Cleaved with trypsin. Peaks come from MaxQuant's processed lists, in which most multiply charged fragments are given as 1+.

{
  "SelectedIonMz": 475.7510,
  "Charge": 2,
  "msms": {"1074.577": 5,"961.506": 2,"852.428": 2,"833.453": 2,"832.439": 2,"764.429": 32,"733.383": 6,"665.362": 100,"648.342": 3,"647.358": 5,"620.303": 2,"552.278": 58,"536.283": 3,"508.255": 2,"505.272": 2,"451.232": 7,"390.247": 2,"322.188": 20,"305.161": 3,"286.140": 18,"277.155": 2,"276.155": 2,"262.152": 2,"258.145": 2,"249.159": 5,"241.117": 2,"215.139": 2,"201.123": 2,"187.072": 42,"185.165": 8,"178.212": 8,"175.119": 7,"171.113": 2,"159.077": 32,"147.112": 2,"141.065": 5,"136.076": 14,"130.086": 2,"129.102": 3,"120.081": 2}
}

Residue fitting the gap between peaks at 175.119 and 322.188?
The gap equals 147.069 and corresponds to phenylalanine (F), which has a residue mass of 147.068.

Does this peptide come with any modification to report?
No reportable modification.

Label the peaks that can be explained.
175.119 is y1 | 322.188 is y2 | 451.232 is y3 | 552.278 is y4 | 665.362 is y5 | 764.429 is y6 | 187.072 is b2 | 286.140 is b3 | 305.161 is y2-17 | 647.358 is y5-18 | 648.342 is y5-17 | 159.077 is a2 | 258.145 is a3 | 171.113 is int AV | 215.139 is int LT | 120.081 is F immonium

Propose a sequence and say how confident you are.
DAVLTEFR
Est. probability: 0.99
Not ruled out: none

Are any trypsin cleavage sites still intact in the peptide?
Missed cleavages: none.

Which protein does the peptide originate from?
RNA helicase (LOC118273842, A0A9R0ENI8, Spodoptera frugiperda), residues 518 to 525; the same sequence is also encoded elsewhere (other genes: 1).